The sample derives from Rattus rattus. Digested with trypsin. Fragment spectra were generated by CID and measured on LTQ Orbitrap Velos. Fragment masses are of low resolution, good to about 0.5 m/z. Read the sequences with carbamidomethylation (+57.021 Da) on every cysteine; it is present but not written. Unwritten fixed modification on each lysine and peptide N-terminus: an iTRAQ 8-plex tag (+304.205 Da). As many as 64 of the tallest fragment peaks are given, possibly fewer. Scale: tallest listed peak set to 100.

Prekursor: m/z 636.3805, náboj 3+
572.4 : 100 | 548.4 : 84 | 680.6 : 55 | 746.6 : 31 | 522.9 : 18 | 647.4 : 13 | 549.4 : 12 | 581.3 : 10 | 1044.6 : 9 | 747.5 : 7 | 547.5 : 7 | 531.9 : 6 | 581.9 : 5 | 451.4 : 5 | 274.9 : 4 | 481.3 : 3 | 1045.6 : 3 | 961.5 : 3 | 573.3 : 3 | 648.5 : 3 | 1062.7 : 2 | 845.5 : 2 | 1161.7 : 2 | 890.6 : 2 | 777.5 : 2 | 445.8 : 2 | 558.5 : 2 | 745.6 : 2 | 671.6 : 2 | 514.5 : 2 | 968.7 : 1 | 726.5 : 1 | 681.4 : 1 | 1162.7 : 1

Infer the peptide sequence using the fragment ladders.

For the precursor at m/z 636.3805 in charge state 3+, the neutral mass is 1906.120 Da.

y ladder, starting at 19.018 for water plus a proton, read from the C-terminus:
y1 451.4: +432.4 = K(+304.21)
y2 548.4: +97.0 = P
y3 647.4: +99.0 = V
y4 746.6: +99.2 = V
y5 845.5: +98.9 = V
Last y -> MH+ (whole peptide): 1061.6 = a gap, not read here

Reading the b ions from the N-terminus, with a proton (1.007) as the start:
b ion 777.5: +776.5 = a gap, not read here
b ion 890.6: +113.1 = L/I
b ion 961.5: +70.9 = A
b ion 1062.7: +101.2 = T
b ion 1161.7: +99.0 = V

These singly charged ions give only part of the sequence: (776.5 Da)LATVVVPK. I and L are not distinguished.

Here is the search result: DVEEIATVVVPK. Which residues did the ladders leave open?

776.5 = [+304.2054]-DVEE (calculated 776.386)
The whole peptide comes to 1906.124 Da, against 1906.120 measured.

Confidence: 0.99
Interpreted peaks: 451.4: y1; 548.4: y2; 274.9: y2++; 647.4: y3; 746.6: y4; 845.5: y5; 777.5: b4; 890.6: b5; 961.5: b6; 481.3: b6++; 1062.7: b7; 531.9: b7++; 1161.7: b8; 581.3: b8++; 680.6: b10++; 1044.6: b7-H2O; 522.9: b7-H2O++; 572.4: b8-H2O++; 549.4: y2 13C; 747.5: y4 13C; 1045.6: b7-H2O 13C; 1162.7: b8 13C